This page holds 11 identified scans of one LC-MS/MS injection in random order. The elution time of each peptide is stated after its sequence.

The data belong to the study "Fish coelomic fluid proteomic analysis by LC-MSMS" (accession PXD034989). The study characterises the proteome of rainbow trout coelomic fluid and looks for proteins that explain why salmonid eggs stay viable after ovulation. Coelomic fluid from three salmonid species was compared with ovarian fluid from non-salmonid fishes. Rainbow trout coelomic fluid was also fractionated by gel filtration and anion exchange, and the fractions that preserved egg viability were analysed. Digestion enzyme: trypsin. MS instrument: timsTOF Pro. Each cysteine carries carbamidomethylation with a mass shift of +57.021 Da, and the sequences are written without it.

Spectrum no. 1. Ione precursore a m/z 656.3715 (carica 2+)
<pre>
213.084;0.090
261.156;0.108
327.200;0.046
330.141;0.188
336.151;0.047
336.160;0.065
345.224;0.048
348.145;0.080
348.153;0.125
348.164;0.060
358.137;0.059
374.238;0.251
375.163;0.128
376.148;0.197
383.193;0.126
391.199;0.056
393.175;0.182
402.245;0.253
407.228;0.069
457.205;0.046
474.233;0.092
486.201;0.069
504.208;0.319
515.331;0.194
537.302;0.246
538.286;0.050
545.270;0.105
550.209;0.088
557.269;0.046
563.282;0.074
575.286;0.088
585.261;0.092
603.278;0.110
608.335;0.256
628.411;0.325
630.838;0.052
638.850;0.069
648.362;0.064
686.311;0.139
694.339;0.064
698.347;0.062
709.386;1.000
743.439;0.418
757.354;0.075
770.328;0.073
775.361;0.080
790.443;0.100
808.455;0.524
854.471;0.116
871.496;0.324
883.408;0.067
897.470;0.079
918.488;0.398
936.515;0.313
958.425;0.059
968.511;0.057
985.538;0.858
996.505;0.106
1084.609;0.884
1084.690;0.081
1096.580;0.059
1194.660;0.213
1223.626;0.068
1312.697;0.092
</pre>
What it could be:
* VQVNQDLLGIGR | 99%
Assigned peaks: 327.200 -> b3+ | 345.224 -> y3+ | 358.137 -> int. NQD | 402.245 -> y4+ | 457.205 -> int. VNQD | 515.331 -> y5+ | 628.411 -> y6+ | 743.439 -> y7+ | 854.471 -> y8-NH3+ | 871.496 -> y8+ | 968.511 -> y9-NH3+ | 985.538 -> y9+ | 1084.609 -> y10+ | 1194.660 -> y11-H2O+
Recorded at 57.6 min

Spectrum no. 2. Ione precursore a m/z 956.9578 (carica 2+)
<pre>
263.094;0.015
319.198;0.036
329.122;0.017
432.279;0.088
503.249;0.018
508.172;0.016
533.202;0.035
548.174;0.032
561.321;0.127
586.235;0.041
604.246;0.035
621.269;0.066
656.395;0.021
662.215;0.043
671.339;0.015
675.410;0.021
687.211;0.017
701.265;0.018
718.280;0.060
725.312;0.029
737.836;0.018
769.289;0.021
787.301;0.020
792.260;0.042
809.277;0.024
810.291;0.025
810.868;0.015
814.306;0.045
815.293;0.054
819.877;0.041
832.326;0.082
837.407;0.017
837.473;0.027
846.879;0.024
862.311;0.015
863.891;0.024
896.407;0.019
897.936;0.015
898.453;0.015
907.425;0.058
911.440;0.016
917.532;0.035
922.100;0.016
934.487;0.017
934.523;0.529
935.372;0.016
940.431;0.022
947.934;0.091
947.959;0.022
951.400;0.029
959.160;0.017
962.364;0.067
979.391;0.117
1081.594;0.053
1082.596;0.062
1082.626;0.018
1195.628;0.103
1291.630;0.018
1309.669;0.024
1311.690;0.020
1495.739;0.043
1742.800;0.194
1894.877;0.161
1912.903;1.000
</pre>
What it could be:
* VASCDANNFPYLELTAK | 99%
Assigned peaks: 319.198 -> y3+ | 432.279 -> y4+ | 503.249 -> int. PYLE | 533.202 -> b5+ | 561.321 -> y5+ | 586.235 -> b6-H2O+ | 604.246 -> b6+ | 656.395 -> y6-H2O+ | 701.265 -> b7-NH3+ | 718.280 -> b7+ | 814.306 -> b8-H2O+ | 815.293 -> b8-NH3+ | 819.877 -> y14-NH3++ | 832.326 -> b8+ | 837.473 -> y7+ | 907.425 -> y16++ | 934.523 -> y8+ | 947.959 -> precursor-H2O++ | 951.400 -> a9+ | 962.364 -> b9-NH3+ | 979.391 -> b9+ | 1081.594 -> y9+ | 1082.596 -> y9+ M+1 | 1195.628 -> y10+ | 1309.669 -> y11+ | 1495.739 -> y13+ | 1742.800 -> y15+ | 1912.903 -> precursor+
Recorded at 70.9 min

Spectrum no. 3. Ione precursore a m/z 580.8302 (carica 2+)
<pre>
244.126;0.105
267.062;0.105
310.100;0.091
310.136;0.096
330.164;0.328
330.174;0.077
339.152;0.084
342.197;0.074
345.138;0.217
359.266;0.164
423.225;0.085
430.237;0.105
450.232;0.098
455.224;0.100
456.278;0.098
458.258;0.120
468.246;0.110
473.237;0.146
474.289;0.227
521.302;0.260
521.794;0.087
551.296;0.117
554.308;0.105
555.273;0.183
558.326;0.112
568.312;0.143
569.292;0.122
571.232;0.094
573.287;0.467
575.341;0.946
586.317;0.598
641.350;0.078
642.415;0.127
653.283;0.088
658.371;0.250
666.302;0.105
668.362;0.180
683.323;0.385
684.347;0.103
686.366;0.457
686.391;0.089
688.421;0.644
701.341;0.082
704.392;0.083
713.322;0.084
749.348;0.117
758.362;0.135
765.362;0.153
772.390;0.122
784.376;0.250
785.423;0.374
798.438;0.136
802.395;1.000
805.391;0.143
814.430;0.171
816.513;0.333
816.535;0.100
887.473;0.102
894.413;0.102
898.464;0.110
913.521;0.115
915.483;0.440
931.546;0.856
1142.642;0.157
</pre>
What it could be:
* TQDKITDIVK | 99%
Assigned peaks: 330.164 -> int. ITD | 345.138 -> b3+ | 359.266 -> y3+ | 455.224 -> b4-H2O+ | 456.278 -> y4-H2O+ | 458.258 -> int. DKIT | 473.237 -> b4+ | 474.289 -> y4+ | 521.302 -> y9-H2O++ | 521.794 -> y9-NH3++ | 558.326 -> a5+ | 568.312 -> b5-H2O+ | 569.292 -> b5-NH3+ | 575.341 -> y5+ | 586.317 -> b5+ | 688.421 -> y6+ | 784.376 -> b7-H2O+ | 802.395 -> b7+ | 816.513 -> y7+ | 898.464 -> b8-NH3+ | 913.521 -> y8-H2O+ | 915.483 -> b8+ | 931.546 -> y8+
Recorded at 25.5 min

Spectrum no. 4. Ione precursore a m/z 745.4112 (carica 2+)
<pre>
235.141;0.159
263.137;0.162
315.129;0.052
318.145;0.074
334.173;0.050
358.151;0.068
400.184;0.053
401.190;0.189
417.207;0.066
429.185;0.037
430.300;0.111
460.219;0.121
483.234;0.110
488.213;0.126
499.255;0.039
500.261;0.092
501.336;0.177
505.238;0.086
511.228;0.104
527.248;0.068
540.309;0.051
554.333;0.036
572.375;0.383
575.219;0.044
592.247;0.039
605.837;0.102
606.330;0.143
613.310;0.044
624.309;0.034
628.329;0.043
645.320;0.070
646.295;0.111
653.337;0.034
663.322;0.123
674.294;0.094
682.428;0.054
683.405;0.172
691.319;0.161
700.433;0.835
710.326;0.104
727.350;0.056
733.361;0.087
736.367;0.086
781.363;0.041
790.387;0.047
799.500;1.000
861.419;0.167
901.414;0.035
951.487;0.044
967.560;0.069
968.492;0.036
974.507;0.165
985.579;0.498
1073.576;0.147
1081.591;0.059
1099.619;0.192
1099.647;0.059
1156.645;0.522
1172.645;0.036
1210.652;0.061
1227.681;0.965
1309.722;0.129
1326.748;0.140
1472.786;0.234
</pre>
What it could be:
* YVAGNWVQAAGLLK | 99%
Assigned peaks: 235.141 -> a2+ | 263.137 -> b2+ | 334.173 -> b3+ | 358.151 -> int. GNW | 429.185 -> int. AGNW | 430.300 -> y4+ | 488.213 -> b5-NH3+ | 501.336 -> y5+ | 505.238 -> b5+ | 572.375 -> y6+ | 605.837 -> y12-NH3++ | 663.322 -> a6+ | 674.294 -> b6-NH3+ | 683.405 -> y7-NH3+ | 691.319 -> b6+ | 700.433 -> y7+ | 790.387 -> b7+ | 799.500 -> y8+ | 901.414 -> b8-NH3+ | 985.579 -> y9+ | 1099.619 -> y10+ | 1156.645 -> y11+ | 1210.652 -> y12-NH3+ | 1227.681 -> y12+ | 1309.722 -> y13-NH3+ | 1326.748 -> y13+
Recorded at 74.6 min

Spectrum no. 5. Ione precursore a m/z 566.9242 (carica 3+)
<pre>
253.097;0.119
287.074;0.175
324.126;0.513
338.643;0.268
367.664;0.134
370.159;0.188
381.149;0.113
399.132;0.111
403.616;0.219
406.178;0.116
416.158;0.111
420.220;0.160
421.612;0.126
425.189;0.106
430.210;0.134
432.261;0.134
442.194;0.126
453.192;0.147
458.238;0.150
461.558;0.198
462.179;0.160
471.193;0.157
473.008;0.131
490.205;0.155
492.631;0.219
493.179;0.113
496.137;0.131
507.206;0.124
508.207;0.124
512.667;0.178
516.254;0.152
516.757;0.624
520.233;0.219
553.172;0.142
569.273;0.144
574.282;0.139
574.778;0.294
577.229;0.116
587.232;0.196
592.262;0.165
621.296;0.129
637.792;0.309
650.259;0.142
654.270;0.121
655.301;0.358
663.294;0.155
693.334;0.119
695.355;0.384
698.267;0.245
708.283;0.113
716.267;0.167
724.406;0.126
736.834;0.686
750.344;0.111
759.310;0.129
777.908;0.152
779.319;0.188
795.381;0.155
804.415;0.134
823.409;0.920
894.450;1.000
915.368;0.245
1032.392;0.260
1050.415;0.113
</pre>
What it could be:
* EPYYDHAGAFQCLK | 99%
Assigned peaks: 381.149 -> int. DHAG | 416.158 -> int. YDH | 420.220 -> y3+ | 516.254 -> y9++ | 655.301 -> y11++ | 695.355 -> y5+ | 736.834 -> y12++ | 823.409 -> y7+ | 894.450 -> y8+ | 915.368 -> b8-H2O+
Recorded at 43.3 min

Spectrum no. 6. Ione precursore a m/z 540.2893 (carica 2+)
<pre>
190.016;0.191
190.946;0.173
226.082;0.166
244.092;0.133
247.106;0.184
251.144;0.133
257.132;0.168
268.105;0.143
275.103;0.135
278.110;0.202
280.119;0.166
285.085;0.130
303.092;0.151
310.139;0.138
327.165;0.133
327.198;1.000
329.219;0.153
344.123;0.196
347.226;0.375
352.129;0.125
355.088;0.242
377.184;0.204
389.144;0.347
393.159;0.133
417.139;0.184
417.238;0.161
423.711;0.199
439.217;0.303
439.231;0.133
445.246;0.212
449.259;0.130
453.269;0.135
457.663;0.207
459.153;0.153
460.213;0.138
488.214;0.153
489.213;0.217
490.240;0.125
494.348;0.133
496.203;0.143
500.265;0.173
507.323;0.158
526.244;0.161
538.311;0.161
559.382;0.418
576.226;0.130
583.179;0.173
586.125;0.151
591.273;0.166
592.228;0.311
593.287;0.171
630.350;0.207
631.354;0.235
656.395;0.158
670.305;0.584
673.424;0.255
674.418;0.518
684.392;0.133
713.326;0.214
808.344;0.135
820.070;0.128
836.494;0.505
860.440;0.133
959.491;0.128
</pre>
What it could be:
* NEYNVILSK | 99%
Assigned peaks: 226.082 -> b2-H2O+ | 244.092 -> b2+ | 329.219 -> y3-H2O+ | 347.226 -> y3+ | 389.144 -> b3-H2O+ | 559.382 -> y5+ | 656.395 -> y6-NH3+ | 673.424 -> y6+ | 836.494 -> y7+
Recorded at 36.8 min

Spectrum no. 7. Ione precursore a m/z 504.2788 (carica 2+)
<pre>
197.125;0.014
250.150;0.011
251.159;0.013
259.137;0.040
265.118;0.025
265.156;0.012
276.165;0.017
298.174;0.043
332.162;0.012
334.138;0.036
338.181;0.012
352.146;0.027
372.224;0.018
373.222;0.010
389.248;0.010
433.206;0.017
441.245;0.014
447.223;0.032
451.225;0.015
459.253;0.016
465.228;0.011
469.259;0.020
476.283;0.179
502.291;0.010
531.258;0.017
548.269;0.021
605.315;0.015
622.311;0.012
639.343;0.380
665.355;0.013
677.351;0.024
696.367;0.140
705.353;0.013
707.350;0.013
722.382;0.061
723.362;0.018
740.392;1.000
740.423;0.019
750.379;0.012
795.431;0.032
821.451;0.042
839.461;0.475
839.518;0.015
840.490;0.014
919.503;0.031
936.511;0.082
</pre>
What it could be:
* APVTYSITR | 99%
Assigned peaks: 250.150 -> b3-H2O+ | 259.137 -> y2-NH3+ | 265.118 -> int. TY | 276.165 -> y2+ | 298.174 -> int. PVT | 334.138 -> int. TYS-H2O | 352.146 -> int. TYS | 372.224 -> y3-NH3+ | 389.248 -> y3+ | 459.253 -> y4-NH3+ | 476.283 -> y4+ | 548.269 -> int. PVTYS | 622.311 -> y5-NH3+ | 639.343 -> y5+ | 722.382 -> y6-H2O+ | 723.362 -> y6-NH3+ | 740.392 -> y6+ | 821.451 -> y7-H2O+ | 839.461 -> y7+ | 936.511 -> y8+
Recorded at 27.8 min

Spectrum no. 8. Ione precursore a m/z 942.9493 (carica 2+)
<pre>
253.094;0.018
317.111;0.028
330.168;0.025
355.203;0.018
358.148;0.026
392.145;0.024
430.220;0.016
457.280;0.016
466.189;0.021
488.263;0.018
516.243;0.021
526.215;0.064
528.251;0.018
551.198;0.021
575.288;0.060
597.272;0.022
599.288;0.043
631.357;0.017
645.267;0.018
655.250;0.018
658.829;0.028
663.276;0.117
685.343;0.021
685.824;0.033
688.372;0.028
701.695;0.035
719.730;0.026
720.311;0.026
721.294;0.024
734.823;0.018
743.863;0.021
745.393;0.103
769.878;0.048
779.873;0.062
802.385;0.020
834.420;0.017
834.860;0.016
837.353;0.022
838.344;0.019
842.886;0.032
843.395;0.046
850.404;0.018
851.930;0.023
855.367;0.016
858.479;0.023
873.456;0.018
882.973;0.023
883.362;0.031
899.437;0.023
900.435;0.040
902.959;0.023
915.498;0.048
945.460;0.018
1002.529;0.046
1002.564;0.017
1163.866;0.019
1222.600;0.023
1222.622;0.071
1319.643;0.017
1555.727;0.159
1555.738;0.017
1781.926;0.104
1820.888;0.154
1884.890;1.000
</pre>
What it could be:
* SLEWM[Oxidation]GYSGLGLGYHAK | 99%
Assigned peaks: 330.168 -> b3+ | 355.203 -> y3+ | 358.148 -> int. GYH | 516.243 -> b4+ | 575.288 -> y5+ | 645.267 -> b5-H2O+ | 663.276 -> b5+ | 685.343 -> y13++ | 688.372 -> y6+ | 720.311 -> b6+ | 745.393 -> y7+ | 842.886 -> y15++ | 843.395 -> y15++ M+1 | 855.367 -> a7+ | 858.479 -> y8+ | 883.362 -> b7+ | 899.437 -> y16++ | 915.498 -> y9+ | 1002.529 -> y10+ | 1222.622 -> y12+ | 1555.738 -> y14+ | 1884.890 -> precursor+
Recorded at 65.5 min

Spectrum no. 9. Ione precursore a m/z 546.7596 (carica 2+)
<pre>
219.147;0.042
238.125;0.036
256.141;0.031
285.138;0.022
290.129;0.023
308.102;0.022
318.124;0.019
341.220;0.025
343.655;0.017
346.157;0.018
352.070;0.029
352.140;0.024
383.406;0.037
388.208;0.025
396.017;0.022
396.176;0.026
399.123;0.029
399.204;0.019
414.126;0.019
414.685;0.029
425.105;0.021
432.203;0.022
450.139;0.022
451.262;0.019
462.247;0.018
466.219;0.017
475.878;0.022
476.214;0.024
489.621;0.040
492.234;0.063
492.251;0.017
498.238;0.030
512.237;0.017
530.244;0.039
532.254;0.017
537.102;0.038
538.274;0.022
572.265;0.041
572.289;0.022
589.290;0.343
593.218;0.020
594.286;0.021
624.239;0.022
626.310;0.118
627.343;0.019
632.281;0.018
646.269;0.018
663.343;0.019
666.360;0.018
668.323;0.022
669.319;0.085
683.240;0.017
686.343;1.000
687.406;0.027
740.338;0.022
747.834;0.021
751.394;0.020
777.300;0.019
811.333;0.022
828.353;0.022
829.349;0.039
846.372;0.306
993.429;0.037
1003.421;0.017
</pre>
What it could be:
* VFCPPWMR | 99%
Assigned peaks: 219.147 -> a2+ | 290.129 -> int. WM-CO | 318.124 -> int. WM | 492.234 -> y3+ | 572.265 -> y4-NH3+ | 589.290 -> y4+ | 669.319 -> y5-NH3+ | 686.343 -> y5+ | 829.349 -> y6-NH3+ | 846.372 -> y6+ | 993.429 -> y7+
Recorded at 62.5 min

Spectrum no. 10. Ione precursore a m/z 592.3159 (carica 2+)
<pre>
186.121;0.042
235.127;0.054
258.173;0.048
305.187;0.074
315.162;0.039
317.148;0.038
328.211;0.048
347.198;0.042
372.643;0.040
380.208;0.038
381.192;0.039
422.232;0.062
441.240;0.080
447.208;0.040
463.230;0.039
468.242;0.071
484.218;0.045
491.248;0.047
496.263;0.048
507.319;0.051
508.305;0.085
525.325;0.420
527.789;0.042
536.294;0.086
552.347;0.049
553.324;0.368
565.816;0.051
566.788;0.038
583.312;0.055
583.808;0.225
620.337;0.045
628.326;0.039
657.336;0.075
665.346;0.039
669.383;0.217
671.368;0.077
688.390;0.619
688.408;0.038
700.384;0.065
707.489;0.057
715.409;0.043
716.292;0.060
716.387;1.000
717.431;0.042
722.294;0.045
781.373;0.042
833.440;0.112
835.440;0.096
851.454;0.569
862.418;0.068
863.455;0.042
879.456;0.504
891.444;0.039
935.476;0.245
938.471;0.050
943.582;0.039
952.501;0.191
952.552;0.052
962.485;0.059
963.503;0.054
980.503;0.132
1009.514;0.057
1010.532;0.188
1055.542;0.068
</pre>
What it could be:
* RPWLYYTGK | 98%
Assigned peaks: 305.187 -> y3+ | 422.232 -> b3-H2O+ | 468.242 -> y4+ | 536.294 -> b4-NH3+ | 553.324 -> b4+ | 583.312 -> precursor-H2O++ | 583.808 -> precursor-NH3++ | 688.390 -> a5+ | 716.387 -> b5+ | 851.454 -> a6+ | 862.418 -> b6-NH3+ | 879.456 -> b6+ | 952.501 -> a7+ | 962.485 -> b7-H2O+ | 980.503 -> b7+ | 1009.514 -> y8-H2O+
Recorded at 35.3 min

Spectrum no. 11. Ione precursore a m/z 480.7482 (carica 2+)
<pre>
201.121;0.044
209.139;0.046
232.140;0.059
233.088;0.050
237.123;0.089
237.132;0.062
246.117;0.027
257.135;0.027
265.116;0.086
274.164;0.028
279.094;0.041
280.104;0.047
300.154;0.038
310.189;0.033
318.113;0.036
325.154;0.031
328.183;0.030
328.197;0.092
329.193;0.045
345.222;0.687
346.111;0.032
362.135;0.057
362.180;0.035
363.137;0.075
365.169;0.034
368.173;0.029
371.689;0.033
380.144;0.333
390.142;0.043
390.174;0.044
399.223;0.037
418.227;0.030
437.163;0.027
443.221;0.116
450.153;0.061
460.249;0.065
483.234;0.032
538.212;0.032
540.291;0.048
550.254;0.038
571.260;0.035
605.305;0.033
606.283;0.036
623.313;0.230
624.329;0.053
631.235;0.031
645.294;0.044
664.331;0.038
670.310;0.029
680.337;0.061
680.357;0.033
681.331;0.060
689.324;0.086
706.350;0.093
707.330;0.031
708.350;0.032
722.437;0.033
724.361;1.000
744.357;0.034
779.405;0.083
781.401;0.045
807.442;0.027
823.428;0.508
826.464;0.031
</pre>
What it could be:
* HVTYDLGR | 99%
Assigned peaks: 201.121 -> int. VT | 209.139 -> a2+ | 232.140 -> y2+ | 237.123 -> int. TY-CO | 237.132 -> b2+ | 265.116 -> int. TY | 279.094 -> int. YD | 310.189 -> a3+ | 328.197 -> y3-NH3+ | 345.222 -> y3+ | 362.135 -> int. TYD-H2O | 380.144 -> int. TYD | 443.221 -> y4-NH3+ | 460.249 -> y4+ | 483.234 -> b4-H2O+ | 605.305 -> y5-H2O+ | 606.283 -> y5-NH3+ | 623.313 -> y5+ | 706.350 -> y6-H2O+ | 707.330 -> y6-NH3+ | 724.361 -> y6+ | 823.428 -> y7+
Recorded at 12.5 min